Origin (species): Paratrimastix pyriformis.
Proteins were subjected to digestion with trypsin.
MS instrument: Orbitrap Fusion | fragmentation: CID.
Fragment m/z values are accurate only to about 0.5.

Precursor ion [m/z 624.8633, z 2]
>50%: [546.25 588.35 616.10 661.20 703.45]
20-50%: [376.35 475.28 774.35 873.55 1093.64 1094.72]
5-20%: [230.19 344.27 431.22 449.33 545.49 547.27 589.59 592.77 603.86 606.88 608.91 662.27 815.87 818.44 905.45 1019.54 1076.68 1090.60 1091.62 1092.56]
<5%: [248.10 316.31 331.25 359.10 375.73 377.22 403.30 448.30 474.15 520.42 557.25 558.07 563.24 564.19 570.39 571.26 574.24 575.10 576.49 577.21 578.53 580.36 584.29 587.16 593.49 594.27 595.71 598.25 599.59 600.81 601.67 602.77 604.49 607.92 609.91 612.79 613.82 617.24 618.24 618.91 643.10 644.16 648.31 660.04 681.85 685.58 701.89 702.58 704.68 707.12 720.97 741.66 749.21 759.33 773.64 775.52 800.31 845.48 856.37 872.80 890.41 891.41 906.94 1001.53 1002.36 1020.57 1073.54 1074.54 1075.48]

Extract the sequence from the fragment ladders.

For precursor m/z 624.8633 and charge 2+: neutral mass 1247.712 Da.

y series, C-terminal end first, starting from the mass of water plus a proton (19.018):
y1 376.35: +357.33 = K(+229.16)
y2 475.28: +98.93 = V
y3 588.35: +113.07 = L/I
y4 703.45: +115.10 = D
y5 818.44: +114.99 = D
y6 905.45: +87.01 = S
The gap from the last y ion to the whole peptide (MH+) is 343.27, which corresponds to N with the terminal +229.16

Take a proton (1.007) as the start and read the b series from the N-terminus:
b1 344.27: +343.26 = N with the terminal +229.16
b2 431.22: +86.95 = S
b3 546.25: +115.03 = D
b4 661.20: +114.95 = D
b5 774.35: +113.15 = L/I
b6 873.55: +99.20 = V
What remains between the final b ion and the whole peptide (MH+, less water)? 357.16 = K(+229.16)

The match is [TMT6plex]-NSDDIVK[TMT6plex] (calculated mass 1247.713 Da). The mass differences alone cannot distinguish L from I.

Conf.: 99%
Labelled peaks:
344.27  b1
376.35  y1
377.22  y1 iso1
403.30  a2
431.22  b2
475.28  y2
546.25  b3
547.27  b3 iso1
588.35  y3
616.10  prec-H2O(2+)
644.16  b4-NH3
661.20  b4
662.27  b4 iso1
703.45  y4
774.35  b5
775.52  b5 iso1
818.44  y5
845.48  a6
873.55  b6
905.45  y6